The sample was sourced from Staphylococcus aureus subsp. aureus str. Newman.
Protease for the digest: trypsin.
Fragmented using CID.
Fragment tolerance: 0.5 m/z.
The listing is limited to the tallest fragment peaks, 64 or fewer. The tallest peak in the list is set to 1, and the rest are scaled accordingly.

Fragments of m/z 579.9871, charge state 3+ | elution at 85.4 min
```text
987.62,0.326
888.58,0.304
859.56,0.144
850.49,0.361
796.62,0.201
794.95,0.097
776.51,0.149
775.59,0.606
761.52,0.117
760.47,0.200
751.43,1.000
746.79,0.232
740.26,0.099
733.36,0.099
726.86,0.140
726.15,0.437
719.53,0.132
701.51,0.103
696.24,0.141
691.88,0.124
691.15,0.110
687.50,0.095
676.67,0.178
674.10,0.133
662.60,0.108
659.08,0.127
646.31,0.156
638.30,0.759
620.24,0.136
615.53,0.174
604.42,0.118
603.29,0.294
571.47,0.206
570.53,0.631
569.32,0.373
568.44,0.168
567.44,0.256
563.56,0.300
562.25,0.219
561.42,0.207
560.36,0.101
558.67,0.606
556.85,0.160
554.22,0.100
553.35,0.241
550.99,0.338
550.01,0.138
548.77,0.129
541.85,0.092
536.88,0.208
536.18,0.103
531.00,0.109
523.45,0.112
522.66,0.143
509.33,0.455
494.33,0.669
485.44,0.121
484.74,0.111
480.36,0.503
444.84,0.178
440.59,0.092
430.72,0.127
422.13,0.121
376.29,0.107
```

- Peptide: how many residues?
  A total of 14 residues.

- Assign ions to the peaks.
  444.84 -> b7(2+), 494.33 -> b8(2+), 509.33 -> y4, 550.99 -> b9(2+), 615.53 -> b10(2+), 638.30 -> y5, 659.08 -> b11(2+), 733.36 -> y6-H2O, 751.43 -> y6, 775.59 -> b6, 776.51 -> b6 iso1, 796.62 -> b13(2+), 850.49 -> y7, 888.58 -> b7, 987.62 -> b8

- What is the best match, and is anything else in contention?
  LKEIYQIVLESQM[Oxidation]K (confidence 0.99)

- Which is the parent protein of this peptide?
  Proline dipeptidase (NWMN_1434, A0A0H3KCW8), residues 236 to 249.

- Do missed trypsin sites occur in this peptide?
  1 missed: after K2.